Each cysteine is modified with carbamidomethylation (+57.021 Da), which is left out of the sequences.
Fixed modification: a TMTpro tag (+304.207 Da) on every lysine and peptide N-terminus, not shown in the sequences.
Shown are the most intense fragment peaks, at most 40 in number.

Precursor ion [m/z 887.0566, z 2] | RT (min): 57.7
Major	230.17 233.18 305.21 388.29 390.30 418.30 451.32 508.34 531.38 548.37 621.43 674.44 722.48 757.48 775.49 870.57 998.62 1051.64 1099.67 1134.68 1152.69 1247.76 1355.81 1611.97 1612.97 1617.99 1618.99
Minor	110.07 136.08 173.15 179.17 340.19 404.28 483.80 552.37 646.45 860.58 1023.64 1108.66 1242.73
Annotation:
- 136.08: imm Y
- 305.21: cleaved tag
- 390.30: a1
- 418.30: b1
- 451.32: y1
- 508.34: y2
- 531.38: b2
- 621.43: y3
- 646.45: a3
- 674.44: b3
- 722.48: y4
- 757.48: b4-H2O
- 775.49: b4
- 870.57: b5-H2O
- 998.62: y6
- 1023.64: a6
- 1051.64: b6
- 1099.67: y7
- 1134.68: b7-H2O
- 1152.69: b7
- 1242.73: y8
- 1247.76: b8-H2O
- 1355.81: y9
Putative peptide: ILE(me)TLYTLGK [0.90]
PTMs: methylation on E3 | Theoretical neutral mass: 1772.0945 Da | Precursor mass error: +2.4 ppm | Explained intensity: 75% | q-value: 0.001 | From protein: FHF complex subunit HOOK interacting protein 2A (FHIP2A, Q5W0V3) | Location: 87-96 | Species: Homo sapiens | Residues whose order the peaks leave open: L5-Y6

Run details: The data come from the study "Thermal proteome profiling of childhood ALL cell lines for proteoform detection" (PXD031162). The sample was prepared from Homo sapiens. Sample conditions: material: cells; health: childhood B cell precursor acute lymphoblastic leukemia; extract: soluble protein after heat treatment; fraction: 56. The digestion used trypsin. Peptides were fragmented with HCD and the spectra were recorded on Q Exactive HF.